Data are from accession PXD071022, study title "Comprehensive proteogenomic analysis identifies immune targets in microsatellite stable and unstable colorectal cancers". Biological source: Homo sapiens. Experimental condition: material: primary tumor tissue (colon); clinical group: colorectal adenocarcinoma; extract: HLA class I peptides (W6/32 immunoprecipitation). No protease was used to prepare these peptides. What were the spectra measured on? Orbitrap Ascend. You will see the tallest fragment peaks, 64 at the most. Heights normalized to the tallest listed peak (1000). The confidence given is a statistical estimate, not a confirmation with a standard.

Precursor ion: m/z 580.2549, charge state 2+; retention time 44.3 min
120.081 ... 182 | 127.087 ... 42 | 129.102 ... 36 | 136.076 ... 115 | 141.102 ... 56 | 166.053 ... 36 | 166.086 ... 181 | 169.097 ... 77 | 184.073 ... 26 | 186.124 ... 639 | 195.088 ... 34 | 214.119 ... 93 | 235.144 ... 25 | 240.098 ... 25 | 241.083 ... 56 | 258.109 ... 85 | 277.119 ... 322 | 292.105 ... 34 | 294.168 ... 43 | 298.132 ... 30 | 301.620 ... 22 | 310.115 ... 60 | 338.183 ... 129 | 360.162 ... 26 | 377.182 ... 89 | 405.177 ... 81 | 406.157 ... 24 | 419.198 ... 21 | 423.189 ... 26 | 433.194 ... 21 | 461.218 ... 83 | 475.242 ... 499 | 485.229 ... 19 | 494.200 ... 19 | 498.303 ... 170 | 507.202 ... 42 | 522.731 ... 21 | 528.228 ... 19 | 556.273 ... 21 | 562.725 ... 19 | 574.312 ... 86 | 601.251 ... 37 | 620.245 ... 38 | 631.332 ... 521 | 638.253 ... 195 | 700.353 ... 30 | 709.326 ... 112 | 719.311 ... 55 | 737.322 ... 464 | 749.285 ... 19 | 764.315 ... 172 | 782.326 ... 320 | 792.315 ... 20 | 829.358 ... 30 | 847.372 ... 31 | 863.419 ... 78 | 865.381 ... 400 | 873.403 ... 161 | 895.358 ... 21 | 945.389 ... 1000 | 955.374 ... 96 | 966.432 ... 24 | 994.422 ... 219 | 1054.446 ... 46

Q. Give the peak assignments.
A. y1 +F (166.086) | y3 +QE (423.189) | b2 +GH (195.088) | b3 +D (310.115) | b5 +PS (494.200) | b7 +SG (638.253) | b8 +V (737.322) | b9 +Q (865.381) | b9(2+) (433.194) | b10 +E (994.422) | y2-H2O (277.119) | y3-H2O (405.177) | y3-NH3 (406.157) | b3-H2O (292.105) | b7-H2O (620.245) | b8-H2O (719.311) | b8-H2O(2+) (360.162) | b9-H2O (847.372) | a8 (709.326) | a10 (966.432) | PSSGVQ internal (556.273) | imm(F) (120.081)

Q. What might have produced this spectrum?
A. {"GHDPSSGVQEF": "confident"}

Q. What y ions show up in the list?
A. y1 and y3.